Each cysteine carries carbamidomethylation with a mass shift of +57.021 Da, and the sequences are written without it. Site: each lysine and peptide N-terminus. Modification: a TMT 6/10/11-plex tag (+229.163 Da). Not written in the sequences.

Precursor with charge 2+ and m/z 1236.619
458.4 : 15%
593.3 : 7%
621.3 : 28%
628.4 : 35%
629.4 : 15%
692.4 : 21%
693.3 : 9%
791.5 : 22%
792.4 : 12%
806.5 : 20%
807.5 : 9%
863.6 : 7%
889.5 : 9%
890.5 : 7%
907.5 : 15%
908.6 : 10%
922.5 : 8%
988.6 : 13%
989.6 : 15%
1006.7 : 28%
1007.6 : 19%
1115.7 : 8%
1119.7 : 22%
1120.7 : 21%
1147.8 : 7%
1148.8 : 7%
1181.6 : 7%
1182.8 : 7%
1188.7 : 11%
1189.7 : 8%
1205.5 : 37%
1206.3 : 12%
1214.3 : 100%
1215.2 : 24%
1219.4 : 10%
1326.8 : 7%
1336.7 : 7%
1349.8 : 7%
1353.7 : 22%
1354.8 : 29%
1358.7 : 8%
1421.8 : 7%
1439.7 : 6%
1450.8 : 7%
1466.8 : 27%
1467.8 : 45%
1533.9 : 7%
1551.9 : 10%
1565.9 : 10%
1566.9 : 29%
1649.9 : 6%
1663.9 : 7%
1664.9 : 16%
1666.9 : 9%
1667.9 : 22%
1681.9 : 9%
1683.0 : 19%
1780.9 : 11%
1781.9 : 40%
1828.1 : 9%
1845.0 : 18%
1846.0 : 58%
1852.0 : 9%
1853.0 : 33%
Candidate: DLYANTVLSGGTT(fo)MYPGIADR
Confidence: 65%
Runners-up: DLYANTVLSGGT(fo)TMYPGIADR, probability 10%; DLYANTVLS(fo)GGTTMYPGIADR, probability 10%
Peak assignments, assuming the first:
y6: 628.4
y7: 791.5
y8: 922.5
y13: 1353.7
y14: 1466.8
y15: 1565.9
y16: 1666.9
y17: 1780.9
y18: 1852.0
b2: 458.4
b3: 621.3
b4: 692.4
b5: 806.5
b6: 907.5
b7: 1006.7
b8: 1119.7
b12: 1421.8
b14: 1681.9
b15: 1845.0
y13-NH3: 1336.7
y16-NH3: 1649.9
b6-H2O: 889.5
b7-H2O: 988.6
b7-NH3: 989.6
b9-H2O: 1188.7
b13-NH3: 1533.9
b14-H2O: 1663.9
b14-NH3: 1664.9
a3: 593.3
y6 M+1: 629.4
b4 M+1: 693.3
y7 M+1: 792.4
b5 M+1: 807.5
b6 M+1: 908.6
b7 M+1: 1007.6

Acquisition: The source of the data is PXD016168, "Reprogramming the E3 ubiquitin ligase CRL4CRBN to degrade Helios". Source organism: Homo sapiens. The sample: run type: fraction series; strain: Jurkat; material: cells; health: T-cell acute lymphoblastic leukemia cell line; time: 4 hours; tmt channels: vehicle (DMSO) x3, ALV1 1 µM, ALV2 1 µM; fraction: 17. Proteins were cut into peptides with trypsin. Precursors were fragmented using CID; instrument: Orbitrap Fusion Lumos. Expect fragment mass errors of up to 0.5 m/z.